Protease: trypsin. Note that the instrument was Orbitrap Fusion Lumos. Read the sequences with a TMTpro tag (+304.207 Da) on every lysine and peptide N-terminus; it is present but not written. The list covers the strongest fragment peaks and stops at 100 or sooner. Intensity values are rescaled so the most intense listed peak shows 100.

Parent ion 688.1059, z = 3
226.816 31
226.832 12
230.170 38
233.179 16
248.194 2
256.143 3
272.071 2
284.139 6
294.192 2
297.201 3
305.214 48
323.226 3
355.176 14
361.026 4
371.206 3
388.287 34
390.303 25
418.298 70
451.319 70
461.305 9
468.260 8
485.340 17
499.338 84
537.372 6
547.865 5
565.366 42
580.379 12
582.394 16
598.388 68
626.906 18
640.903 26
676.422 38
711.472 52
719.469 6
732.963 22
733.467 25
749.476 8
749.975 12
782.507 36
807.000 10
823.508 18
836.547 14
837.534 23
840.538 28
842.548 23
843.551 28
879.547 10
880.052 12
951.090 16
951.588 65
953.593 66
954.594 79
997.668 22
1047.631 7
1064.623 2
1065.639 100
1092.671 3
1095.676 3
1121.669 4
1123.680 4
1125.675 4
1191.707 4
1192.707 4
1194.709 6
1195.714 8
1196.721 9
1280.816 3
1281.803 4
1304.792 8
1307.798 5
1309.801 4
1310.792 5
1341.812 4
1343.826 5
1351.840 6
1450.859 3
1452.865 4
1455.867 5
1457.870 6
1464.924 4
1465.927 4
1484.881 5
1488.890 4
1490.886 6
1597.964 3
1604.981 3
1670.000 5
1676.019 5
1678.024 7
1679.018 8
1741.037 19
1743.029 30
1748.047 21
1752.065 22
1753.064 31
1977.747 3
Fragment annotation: 451.319 is y1 +K; 598.388 is y2 +F; 711.472 is y3 +L; 782.507 is y4 +A; 1065.639 is y6 +PW; 749.476 is y7++ +K; 418.298 is b1 +L; 565.366 is b2 +F; 997.668 is b3 +K; 499.338 is b3++; 547.865 is b4++ +P; 640.903 is b5++ +W; 1351.840 is b6 +A; 676.422 is b6++; 1464.924 is b7 +L; 732.963 is b7++; 580.379 is y2-H2O; 390.303 is a1; 537.372 is a2; 256.143 is internal-PW-CO; 284.139 is internal-PW; 355.176 is internal-PWA; 371.206 is internal-WAL; 468.260 is internal-PWAL; 305.214 is intact tag; 733.467 is b7++ isotope; 749.975 is y7++ isotope; 1465.927 is b7 isotope
Matches:
1. LFKPWALFK (75%)
2. LFKPWAIFK (25%)